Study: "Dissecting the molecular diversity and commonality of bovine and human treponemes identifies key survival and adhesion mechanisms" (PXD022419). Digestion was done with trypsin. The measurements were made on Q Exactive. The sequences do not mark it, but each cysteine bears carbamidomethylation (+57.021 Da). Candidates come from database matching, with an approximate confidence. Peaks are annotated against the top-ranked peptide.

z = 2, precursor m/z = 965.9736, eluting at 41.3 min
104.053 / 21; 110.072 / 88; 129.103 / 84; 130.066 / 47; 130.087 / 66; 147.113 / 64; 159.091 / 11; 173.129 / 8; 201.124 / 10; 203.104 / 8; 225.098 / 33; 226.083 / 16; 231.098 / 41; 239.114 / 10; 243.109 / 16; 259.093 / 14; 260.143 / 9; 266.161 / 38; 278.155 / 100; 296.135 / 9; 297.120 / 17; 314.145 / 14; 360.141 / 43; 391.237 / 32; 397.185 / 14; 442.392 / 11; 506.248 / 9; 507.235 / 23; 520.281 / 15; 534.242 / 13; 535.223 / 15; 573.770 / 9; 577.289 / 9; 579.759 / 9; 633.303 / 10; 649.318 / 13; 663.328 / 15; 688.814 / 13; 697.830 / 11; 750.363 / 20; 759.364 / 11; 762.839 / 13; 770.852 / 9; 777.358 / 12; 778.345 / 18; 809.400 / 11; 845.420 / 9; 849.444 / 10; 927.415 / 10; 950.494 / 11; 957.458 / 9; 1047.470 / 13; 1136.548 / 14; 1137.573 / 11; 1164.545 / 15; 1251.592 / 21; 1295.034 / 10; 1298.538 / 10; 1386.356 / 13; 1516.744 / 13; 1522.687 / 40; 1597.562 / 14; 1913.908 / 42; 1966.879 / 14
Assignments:
147.11	y1
278.16	y2
391.24	y3
520.28	y4
649.32	y5
750.36	y6
849.44	y7
950.49	y8
1136.55	y9
1251.59	y10
1516.74	y12
809.40	y13++
243.11	b2
314.15	b3
770.85	b13++
129.10	y1-H2O
130.09	y1-NH3
260.14	y2-H2O
225.10	b2-H2O
226.08	b2-NH3
296.14	b3-H2O
297.12	b3-NH3
397.19	b4-H2O
534.24	b5-H2O
535.22	b5-NH3
663.33	b6-NH3
777.36	b7-H2O
778.35	b7-NH3
1164.55	b10-NH3
633.30	b11-NH3++
697.83	b12-NH3++
1522.69	b13-H2O
957.46	p-NH3++
173.13	TV-CO internal
201.12	TV internal
203.10	TE-CO internal
231.10	TE internal
239.11	TH internal
259.09	EE internal
266.16	HK internal
360.14	TEE internal
104.05	immonium M
110.07	immonium H
159.09	immonium W
Best candidate: QNATHKDWTVTEELMK
Match probability: 0.99
Elemental formula: C83H131N23O28S; Theoretical neutral mass: 1929.9255 Da; Error: +3.7 ppm; Protein match: Knotted carbamoyltransferase YgeW (ygeW, A0A0B7GWW4); Protein positions: 302-317; Order not fixed by the main ion series: Q1-N2, H5-K6